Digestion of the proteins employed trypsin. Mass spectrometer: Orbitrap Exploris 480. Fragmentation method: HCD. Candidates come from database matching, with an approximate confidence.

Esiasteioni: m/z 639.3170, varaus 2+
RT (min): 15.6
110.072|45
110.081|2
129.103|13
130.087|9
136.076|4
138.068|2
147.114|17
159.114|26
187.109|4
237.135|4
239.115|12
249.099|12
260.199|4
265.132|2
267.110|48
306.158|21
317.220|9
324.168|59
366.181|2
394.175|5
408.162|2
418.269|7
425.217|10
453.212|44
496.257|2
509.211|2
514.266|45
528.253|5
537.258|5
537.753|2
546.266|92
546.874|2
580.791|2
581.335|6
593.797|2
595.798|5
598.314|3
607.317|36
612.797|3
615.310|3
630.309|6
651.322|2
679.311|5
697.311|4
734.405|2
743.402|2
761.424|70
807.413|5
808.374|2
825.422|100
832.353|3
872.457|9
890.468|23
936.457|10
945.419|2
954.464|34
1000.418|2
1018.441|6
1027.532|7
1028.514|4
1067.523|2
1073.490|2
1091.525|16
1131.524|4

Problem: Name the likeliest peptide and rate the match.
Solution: SVHEPM(ox)YTGLK
Confidence: 0.99

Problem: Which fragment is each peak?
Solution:
* 110.072 = imm H
* 129.103 = y1-H2O
* 130.087 = y1-NH3
* 136.076 = imm Y
* 147.114 = y1
* 159.114 = a2
* 187.109 = b2
* 237.135 = internal-VH
* 239.115 = internal-HE-CO
* 249.099 = internal-HE-H2O
* 260.199 = y2
* 267.110 = internal-HE
* 306.158 = b3-H2O
* 317.220 = y3
* 324.168 = b3
* 366.181 = internal-VHE
* 408.162 = internal-PM(ox)Y
* 418.269 = y4
* 425.217 = a4
* 453.212 = b4
* 509.211 = internal-PM(ox)YT
* 514.266 = y9-CH4SO^2+
* 537.258 = y9-H2O^2+
* 537.753 = y9-NH3^2+
* 546.266 = y9^2+
* 581.335 = y5
* 595.798 = y10^2+
* 607.317 = p-CH4SO^2+
* 630.309 = p-H2O^2+
* 761.424 = y7-CH4SO
* 807.413 = y7-H2O
* 825.422 = y7
* 890.468 = y8-CH4SO
* 936.457 = y8-H2O
* 954.464 = y8
* 1000.418 = b9-H2O
* 1018.441 = b9
* 1027.532 = y9-CH4SO
* 1067.523 = b10-CH4SO
* 1091.525 = y9
* 1131.524 = b10

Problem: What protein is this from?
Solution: ATP synthase subunit alpha (atpA, A0A4P6HP40, Solidesulfovibrio carbinolicus), residues 141 to 151.